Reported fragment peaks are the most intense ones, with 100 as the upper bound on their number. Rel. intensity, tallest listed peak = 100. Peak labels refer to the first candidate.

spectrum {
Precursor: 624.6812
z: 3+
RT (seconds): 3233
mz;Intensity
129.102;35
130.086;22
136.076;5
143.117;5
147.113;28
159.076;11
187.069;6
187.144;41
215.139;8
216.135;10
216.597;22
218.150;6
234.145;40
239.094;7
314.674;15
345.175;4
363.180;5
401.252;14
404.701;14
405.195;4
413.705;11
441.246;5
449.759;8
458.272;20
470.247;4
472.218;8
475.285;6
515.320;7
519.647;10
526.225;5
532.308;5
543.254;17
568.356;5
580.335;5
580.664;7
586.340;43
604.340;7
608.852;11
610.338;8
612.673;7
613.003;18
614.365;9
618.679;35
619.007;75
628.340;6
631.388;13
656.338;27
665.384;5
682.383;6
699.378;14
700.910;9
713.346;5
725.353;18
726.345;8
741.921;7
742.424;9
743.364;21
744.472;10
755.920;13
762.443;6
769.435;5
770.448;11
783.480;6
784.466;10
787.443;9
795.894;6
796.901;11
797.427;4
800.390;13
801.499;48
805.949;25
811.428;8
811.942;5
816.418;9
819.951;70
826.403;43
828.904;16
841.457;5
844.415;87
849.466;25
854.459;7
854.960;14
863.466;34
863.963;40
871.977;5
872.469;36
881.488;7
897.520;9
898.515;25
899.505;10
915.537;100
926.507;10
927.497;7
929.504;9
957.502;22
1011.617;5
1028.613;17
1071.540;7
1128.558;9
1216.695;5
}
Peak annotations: 129.102 = y1-H2O | 130.086 = y1-NH3 | 147.113 = y1 | 159.076 = a2 | 187.069 = b2 | 187.144 = internal TL-CO | 215.139 = internal TL | 216.135 = y2-H2O | 234.145 = y2 | 345.175 = y3-NH3 | 363.180 = b7-H2O²⁺ | 401.252 = y7²⁺ | 413.705 = b8-H2O²⁺ | 449.759 = y8-NH3²⁺ | 458.272 = y8²⁺ | 470.247 = b9-H2O²⁺ | 472.218 = b4 | 475.285 = y4 | 519.647 = y14³⁺ | 526.225 = b5-NH3 | 543.254 = b5 | 586.340 = y16³⁺ | 608.852 = y11²⁺ | 614.365 = y5-NH3 | 618.679 = prec-H2O³⁺ | 619.007 = prec-NH3³⁺ | 628.340 = a6 | 631.388 = y5 | 656.338 = b6 | 665.384 = y12²⁺ | 699.378 = b13²⁺ | 700.910 = y13²⁺ | 725.353 = b7-H2O | 726.345 = b7-NH3 | 743.364 = b7 | 744.472 = y6 | 755.920 = b14²⁺ | 770.448 = y14-NH3²⁺ | 783.480 = y7-H2O | 784.466 = y7-NH3 | 801.499 = y7 | 811.428 = b15-NH3²⁺ | 816.418 = a8 | 819.951 = b15²⁺ | 826.403 = b8-H2O | 844.415 = b8 | 854.459 = b16-H2O²⁺ | 854.960 = b16-NH3²⁺ | 863.466 = b16²⁺ | 863.963 = b16²⁺ iso1 | 897.520 = y8-H2O | 898.515 = y8-NH3 | 915.537 = y8 | 929.504 = a9 | 957.502 = b9 | 1028.613 = y9 | 1071.540 = b10 | 1128.558 = b11 | 1216.695 = y11
What it could be:
1. DAERAISTLNGLRLQSK	99%
Modifications: none
Molecular formula: C78H138N26O27
Monoisotopic mass: 1871.0225 Da
Matched intensity: 76%
Observed mass: 1871.022 Da
Order not shown by the fragments: none

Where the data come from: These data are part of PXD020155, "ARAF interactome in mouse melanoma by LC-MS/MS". The specimen is from Mus musculus. Conditions of this sample: strain: NRAS-mutated mouse melanoma cells; material: cultured melanoma cells; medium: HAM F-12 with 10% fetal bovine serum; extract: anti-ARAF immunoprecipitation, on-bead tryptic digest. Proteins were digested with trypsin. Instrument and fragmentation method: Q Exactive HF-X, HCD.